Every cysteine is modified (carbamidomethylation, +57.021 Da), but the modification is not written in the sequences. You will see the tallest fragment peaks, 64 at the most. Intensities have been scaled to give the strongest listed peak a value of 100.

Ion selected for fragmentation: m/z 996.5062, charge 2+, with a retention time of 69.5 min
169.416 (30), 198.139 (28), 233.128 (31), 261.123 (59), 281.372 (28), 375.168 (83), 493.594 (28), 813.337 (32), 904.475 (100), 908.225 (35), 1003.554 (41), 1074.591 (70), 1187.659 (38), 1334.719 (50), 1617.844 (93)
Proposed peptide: PYNPDAFLAVGGGSVIDTAK, good, 90%
PTMs: none; Elemental formula: C90H138N22O29; Precursor mass error: -1.1 ppm; Matched intensity: 76%; Bonds covered: 7 of 19; Source protein: hydroxyacid-oxoacid transhydrogenase (AO090003000243, Q2ULW4); Protein positions: 153-172; Observed mass: 1990.998 Da
Assigned peaks: 233.128 is a2, 261.123 is b2, 375.168 is b3, 904.475 is y10, 1003.554 is y11, 1074.591 is y12, 1187.659 is y13, 1334.719 is y14, 1617.844 is y17

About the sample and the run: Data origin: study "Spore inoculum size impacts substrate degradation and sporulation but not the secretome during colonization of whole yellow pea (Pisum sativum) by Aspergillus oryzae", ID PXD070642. The study covers Lathyrus oleraceus and Aspergillus oryzae RIB40. The sample: material: aqueous extract of colonized pea; time: 7 days; medium: whole yellow pea (solid-state fermentation). Digested with trypsin. Which instrument? Orbitrap Exploris 480.